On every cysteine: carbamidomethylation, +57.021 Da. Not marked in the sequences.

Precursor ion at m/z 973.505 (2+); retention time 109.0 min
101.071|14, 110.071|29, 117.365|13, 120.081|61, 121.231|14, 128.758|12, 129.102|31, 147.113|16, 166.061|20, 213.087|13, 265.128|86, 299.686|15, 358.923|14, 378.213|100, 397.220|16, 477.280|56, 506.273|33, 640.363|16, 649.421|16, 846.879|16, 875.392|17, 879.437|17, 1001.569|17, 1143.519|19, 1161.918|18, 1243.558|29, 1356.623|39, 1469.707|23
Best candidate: (+27.99)-HVLVILTDMSSYAEALR 40%; or none of these 60%
Observed mass: 1944.995 Da
Ions assigned:
101.071|14 "n/a", 110.071|29 "immonium H", 117.365|13 "n/a", 120.081|61 "n/a", 121.231|14 "n/a", 128.758|12 "n/a", 129.102|31 "n/a", 147.113|16 "n/a", 166.061|20 "b1", 213.087|13 "n/a", 265.128|86 "b2", 299.686|15 "n/a", 358.923|14 "n/a", 378.213|100 "b3", 397.220|16 "n/a", 477.280|56 "b4", 506.273|33 "n/a", 640.363|16 "n/a", 649.421|16 "n/a", 846.879|16 "n/a", 875.392|17 "n/a", 879.437|17 "n/a", 1001.569|17 "n/a", 1143.519|19 "n/a", 1161.918|18 "n/a", 1243.558|29 "y11", 1356.623|39 "n/a", 1469.707|23 "n/a"

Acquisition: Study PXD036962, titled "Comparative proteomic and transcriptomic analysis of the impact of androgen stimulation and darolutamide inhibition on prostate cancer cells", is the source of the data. The sample was prepared from Homo sapiens. The sample: strain: VCaP; material: prostate cancer cell line. Proteins were proteolysed with trypsin. Instrument: Q Exactive Plus, HCD.